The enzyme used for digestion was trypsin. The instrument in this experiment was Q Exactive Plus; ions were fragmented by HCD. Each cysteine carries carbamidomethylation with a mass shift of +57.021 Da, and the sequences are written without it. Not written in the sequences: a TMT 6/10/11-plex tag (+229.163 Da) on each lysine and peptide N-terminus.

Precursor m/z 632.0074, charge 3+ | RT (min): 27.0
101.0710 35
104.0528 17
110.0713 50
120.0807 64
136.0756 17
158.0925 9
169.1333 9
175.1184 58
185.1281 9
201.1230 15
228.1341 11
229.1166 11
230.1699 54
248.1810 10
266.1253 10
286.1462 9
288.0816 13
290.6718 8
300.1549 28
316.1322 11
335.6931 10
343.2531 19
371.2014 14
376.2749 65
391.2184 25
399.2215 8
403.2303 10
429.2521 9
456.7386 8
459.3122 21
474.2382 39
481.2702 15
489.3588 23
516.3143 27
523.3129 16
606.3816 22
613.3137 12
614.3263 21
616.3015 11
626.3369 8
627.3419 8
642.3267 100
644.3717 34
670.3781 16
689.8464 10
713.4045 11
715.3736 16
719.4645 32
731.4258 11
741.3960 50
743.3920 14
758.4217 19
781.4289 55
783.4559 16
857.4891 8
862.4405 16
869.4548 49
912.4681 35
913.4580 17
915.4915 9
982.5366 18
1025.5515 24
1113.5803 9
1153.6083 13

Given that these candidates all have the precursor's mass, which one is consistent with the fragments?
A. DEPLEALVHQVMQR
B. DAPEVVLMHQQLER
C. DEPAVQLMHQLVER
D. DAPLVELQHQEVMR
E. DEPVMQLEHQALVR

Candidate C. Matched b and y fragment ions: 2 for A, 4 for B, 17 for C, 1 for D and 2 for E.

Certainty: 0.99
What each peak is: y(1) (175.1184), y(3) (403.2303), y(4) (516.3143), y(5) (644.3717), y(6) (781.4289), y(6)++ (391.2184), y(7) (912.4681), y(7)++ (456.7386), y(8) (1025.5515), y(9) (1153.6083), b(2) (474.2382), b(4) (642.3267), b(5) (741.3960), b(6) (869.4548), b(7) (982.5366), b(8) (1113.5803), b(10)++ (689.8464), y(1)-NH3 (158.0925), y(5)-NH3 (627.3419), a(5) (713.4045), internal VE-CO (201.1230), internal VQ (228.1341), internal VE (229.1166), internal HQ (266.1253), immonium Q (101.0710), immonium M (104.0528), immonium H (110.0713), tag ion (230.1699)